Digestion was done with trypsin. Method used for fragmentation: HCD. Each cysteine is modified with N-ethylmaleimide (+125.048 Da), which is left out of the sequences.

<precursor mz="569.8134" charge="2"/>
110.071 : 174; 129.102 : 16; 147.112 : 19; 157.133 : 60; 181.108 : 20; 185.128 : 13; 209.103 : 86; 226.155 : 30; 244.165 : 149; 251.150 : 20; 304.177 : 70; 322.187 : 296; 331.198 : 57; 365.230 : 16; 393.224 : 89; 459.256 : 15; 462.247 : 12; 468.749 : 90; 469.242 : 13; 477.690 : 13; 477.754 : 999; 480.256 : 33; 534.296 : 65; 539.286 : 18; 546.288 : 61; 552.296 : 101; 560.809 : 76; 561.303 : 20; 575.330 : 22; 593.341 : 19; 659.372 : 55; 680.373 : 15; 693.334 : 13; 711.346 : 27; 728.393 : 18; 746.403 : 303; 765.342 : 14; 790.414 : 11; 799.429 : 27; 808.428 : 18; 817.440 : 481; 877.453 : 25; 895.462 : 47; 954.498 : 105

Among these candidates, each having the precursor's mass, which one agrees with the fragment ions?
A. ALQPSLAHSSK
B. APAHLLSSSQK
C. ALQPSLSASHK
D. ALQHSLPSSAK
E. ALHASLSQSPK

Selected: E, ALHASLSQSPK. Matched b and y ion counts: 5 for A, 2 for B, 5 for C, 5 for D and 19 for E.

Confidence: firm, 99%
Assigned peaks:
| m/z | ion |
|---|---|
| 110.07 | imm. H |
| 129.10 | y1-H2O |
| 147.11 | y1 |
| 157.13 | a2 |
| 181.11 | HA-CO internal |
| 185.13 | b2 |
| 209.10 | HA internal |
| 226.16 | y2-H2O |
| 244.17 | y2 |
| 251.15 | LH internal |
| 304.18 | b3-H2O |
| 322.19 | b3 |
| 331.20 | y3 |
| 365.23 | a4 |
| 393.22 | b4 |
| 459.26 | y4 |
| 462.25 | b5-H2O |
| 468.75 | y9-H2O^2 |
| 469.24 | y9-NH3^2 |
| 477.75 | y9^2 |
| 480.26 | b5 |
| 534.30 | y10^2 |
| 546.29 | y5 |
| 560.81 | precursor-H2O^2 |
| 561.30 | precursor-NH3^2 |
| 575.33 | b6-H2O |
| 593.34 | b6 |
| 659.37 | y6 |
| 680.37 | b7 |
| 728.39 | y7-H2O |
| 746.40 | y7 |
| 790.41 | b8-H2O |
| 799.43 | y8-H2O |
| 808.43 | b8 |
| 817.44 | y8 |
| 877.45 | b9-H2O |
| 895.46 | b9 |
| 954.50 | y9 |